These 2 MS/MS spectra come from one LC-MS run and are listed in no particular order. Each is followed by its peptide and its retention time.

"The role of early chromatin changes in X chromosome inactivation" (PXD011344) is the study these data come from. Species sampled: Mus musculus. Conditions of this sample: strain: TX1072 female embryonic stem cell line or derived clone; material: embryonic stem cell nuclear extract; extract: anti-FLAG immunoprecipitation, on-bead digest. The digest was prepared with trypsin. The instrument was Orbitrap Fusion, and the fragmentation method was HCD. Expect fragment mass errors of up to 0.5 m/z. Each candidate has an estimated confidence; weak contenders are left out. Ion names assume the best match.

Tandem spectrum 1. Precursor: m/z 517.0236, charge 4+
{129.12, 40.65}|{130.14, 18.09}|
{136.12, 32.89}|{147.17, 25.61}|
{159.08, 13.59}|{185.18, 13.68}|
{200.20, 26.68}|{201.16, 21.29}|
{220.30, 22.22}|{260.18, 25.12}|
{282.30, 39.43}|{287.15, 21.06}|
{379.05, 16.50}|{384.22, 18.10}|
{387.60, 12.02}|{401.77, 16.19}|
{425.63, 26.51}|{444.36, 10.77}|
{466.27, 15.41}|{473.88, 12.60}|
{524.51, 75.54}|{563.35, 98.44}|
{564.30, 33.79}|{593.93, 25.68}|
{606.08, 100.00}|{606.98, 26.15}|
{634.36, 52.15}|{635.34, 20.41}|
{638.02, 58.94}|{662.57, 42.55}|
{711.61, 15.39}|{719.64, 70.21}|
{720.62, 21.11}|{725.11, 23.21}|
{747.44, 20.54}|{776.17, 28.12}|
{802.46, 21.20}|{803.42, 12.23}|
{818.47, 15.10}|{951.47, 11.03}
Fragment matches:
147.17: y1 +K
473.88: y8(2+)
524.51: y9(2+) +T
606.08: y10(2+) +Y
747.44: y13(2+) +AIV
776.17: y14(2+) +G
384.22: b3 +ARR
129.12: y1-18
200.20: a2
379.05: b7(2+) or y3-18
136.12: immonium Y
ID: ARRMGAIVYTVGVFM[+15.9949]YSK
Probability correct: 0.90
Competing matches: TGQPMINLYTDRETGKLK, 0.05
Another sequence also explains some of the peaks.
Elution time: 30.7 minutes

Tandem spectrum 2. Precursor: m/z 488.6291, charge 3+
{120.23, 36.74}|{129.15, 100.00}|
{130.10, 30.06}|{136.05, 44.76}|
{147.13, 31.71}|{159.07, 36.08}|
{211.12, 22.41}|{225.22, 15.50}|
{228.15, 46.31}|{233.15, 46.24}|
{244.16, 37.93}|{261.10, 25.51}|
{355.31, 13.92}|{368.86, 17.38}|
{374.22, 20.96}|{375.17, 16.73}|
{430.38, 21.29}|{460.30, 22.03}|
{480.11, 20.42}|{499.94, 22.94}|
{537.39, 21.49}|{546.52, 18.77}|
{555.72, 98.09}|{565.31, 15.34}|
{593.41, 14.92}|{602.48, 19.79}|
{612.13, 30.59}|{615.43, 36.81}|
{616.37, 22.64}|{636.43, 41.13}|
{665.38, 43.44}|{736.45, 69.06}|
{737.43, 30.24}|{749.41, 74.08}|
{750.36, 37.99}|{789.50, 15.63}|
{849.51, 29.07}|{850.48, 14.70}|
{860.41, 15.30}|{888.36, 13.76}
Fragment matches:
147.13: y1 +K
665.38: y5
736.45: y6 +A
368.86: y6(2+)
849.51: y7 +I
555.72: y9(2+) +PY
612.13: y10(2+) +I
355.31: b3 +KII
615.43: b5 +PY
129.15: y1-18
546.52: y9-18(2+)
225.22: b2-17
120.23: immonium F
136.05: immonium Y
737.43: y6 isotope
850.48: y7 isotope
ID: KIIPYIASQFRK
Probability correct: 0.99
Elution time: 28.9 minutes